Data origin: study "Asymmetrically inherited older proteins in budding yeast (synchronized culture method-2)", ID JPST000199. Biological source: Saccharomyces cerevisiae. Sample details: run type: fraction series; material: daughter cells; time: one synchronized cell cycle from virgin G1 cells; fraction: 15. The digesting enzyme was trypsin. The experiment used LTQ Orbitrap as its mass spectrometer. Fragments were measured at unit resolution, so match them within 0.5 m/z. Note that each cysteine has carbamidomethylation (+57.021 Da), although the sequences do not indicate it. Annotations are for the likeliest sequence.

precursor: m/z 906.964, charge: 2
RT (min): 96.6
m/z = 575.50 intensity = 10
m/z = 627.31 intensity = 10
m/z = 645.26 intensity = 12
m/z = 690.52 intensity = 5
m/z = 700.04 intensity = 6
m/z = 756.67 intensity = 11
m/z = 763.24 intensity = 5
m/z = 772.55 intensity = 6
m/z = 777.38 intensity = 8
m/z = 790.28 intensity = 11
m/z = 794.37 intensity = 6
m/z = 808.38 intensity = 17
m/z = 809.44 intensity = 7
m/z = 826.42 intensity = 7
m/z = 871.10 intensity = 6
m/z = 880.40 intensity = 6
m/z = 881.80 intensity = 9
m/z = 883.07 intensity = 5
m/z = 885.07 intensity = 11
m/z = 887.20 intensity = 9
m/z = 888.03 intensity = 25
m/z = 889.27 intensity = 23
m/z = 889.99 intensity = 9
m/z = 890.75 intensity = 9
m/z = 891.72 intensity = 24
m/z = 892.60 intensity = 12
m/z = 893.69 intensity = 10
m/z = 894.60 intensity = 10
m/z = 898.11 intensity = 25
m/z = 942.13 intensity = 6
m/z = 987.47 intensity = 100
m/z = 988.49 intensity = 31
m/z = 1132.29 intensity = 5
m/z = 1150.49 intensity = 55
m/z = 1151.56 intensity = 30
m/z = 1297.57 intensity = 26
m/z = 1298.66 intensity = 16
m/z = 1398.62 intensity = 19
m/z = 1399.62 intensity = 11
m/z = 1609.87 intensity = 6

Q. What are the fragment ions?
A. y7 (777.38), y9 (987.47), y10 (1150.49), y11 (1297.57), y12 (1398.62), y12^2+ (700.04), y13^2+ (756.67), b7 (826.42), b14 (1609.87), b6-18 (645.26), b7-18 (808.38), prec-18^2+ (898.11), b7-18 isotope (809.44), y9 isotope (988.49), y10 isotope (1151.56), y11 isotope (1298.66), y12 isotope (1399.62)

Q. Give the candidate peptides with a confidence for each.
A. STLLTFYPLSDAYHGK
ID confidence: 0.99

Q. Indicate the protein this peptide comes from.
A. Nucleoporin NUP120 (NUP120, P35729), residues 76 to 91.